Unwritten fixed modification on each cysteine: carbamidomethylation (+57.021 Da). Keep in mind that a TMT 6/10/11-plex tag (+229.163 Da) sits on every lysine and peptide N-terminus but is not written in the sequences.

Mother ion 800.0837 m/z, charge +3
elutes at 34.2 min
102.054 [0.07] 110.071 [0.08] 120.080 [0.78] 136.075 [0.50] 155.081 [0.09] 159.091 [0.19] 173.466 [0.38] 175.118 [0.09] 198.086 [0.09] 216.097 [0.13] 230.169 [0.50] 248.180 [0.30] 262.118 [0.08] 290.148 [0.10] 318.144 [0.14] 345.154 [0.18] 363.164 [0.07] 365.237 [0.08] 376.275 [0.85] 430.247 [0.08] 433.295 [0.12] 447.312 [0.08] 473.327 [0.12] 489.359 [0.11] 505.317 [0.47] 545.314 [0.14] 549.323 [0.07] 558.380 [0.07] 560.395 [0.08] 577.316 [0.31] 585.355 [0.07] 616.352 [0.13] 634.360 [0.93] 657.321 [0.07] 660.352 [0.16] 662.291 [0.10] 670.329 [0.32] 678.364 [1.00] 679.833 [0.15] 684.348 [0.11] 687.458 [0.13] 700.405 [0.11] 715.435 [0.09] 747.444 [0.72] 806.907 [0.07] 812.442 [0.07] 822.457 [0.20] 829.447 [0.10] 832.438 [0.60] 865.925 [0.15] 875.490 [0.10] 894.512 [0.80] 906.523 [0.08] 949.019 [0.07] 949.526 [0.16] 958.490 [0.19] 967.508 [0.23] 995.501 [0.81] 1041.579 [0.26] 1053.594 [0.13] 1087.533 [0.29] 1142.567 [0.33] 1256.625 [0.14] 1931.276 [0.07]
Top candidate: EAFTPGYFNTFFIEEK
Posterior probability: 0.99
Modified residues: only the fixed ones; Cleavages seen: 12 of 15; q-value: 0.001; Protein: non-specific serine/threonine protein kinase (CTHT_0017950, G0S2P3); Location: 138-153; Organism: Chaetomium thermophilum; Residues the ladder does not order: E1-A2, P5-G6, N9-T10
Assignments:
102.054 [0.07] [immonium E] 110.071 [0.08] [?] 120.080 [0.78] [immonium F] 136.075 [0.50] [immonium Y] 155.081 [0.09] [int. PG] 159.091 [0.19] [?] 173.466 [0.38] [?] 175.118 [0.09] [?] 198.086 [0.09] [int. NT-H2O] 216.097 [0.13] [int. NT] 230.169 [0.50] [intact tag] 248.180 [0.30] [?] 262.118 [0.08] [int. FN] 290.148 [0.10] [?] 318.144 [0.14] [int. PGY] 345.154 [0.18] [int. FNT-H2O] 363.164 [0.07] [int. FNT] 365.237 [0.08] [?] 376.275 [0.85] [y1] 430.247 [0.08] [b2] 433.295 [0.12] [?] 447.312 [0.08] [?] 473.327 [0.12] [?] 489.359 [0.11] [?] 505.317 [0.47] [y2] 545.314 [0.14] [?] 549.323 [0.07] [a3] 558.380 [0.07] [?] 560.395 [0.08] [?] 577.316 [0.31] [b3] 585.355 [0.07] [?] 616.352 [0.13] [y3-H2O] 634.360 [0.93] [y3] 657.321 [0.07] [?] 660.352 [0.16] [b4-H2O] 662.291 [0.10] [?] 670.329 [0.32] [?] 678.364 [1.00] [b4] 679.833 [0.15] [?] 684.348 [0.11] [?] 687.458 [0.13] [?] 700.405 [0.11] [?] 715.435 [0.09] [?] 747.444 [0.72] [y4] 806.907 [0.07] [?] 812.442 [0.07] [?] 822.457 [0.20] [?] 829.447 [0.10] [?] 832.438 [0.60] [b6] 865.925 [0.15] [?] 875.490 [0.10] [?] 894.512 [0.80] [y5] 906.523 [0.08] [?] 949.019 [0.07] [?] 949.526 [0.16] [?] 958.490 [0.19] [?] 967.508 [0.23] [a7] 995.501 [0.81] [b7] 1041.579 [0.26] [y6] 1053.594 [0.13] [?] 1087.533 [0.29] [?] 1142.567 [0.33] [b8] 1256.625 [0.14] [?] 1931.276 [0.07] [?]

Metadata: Sampled organism(s): Thermochaetoides thermophila. Experimental condition: strain: CGMCC 3.17990; material: mycelium; medium: CCM medium; time: 3 days growth; temperature: 30, 50 and 55 °C mixed in one TMT set; fraction: 5. Digestion was done with trypsin. These are HCD spectra acquired on Q Exactive Plus.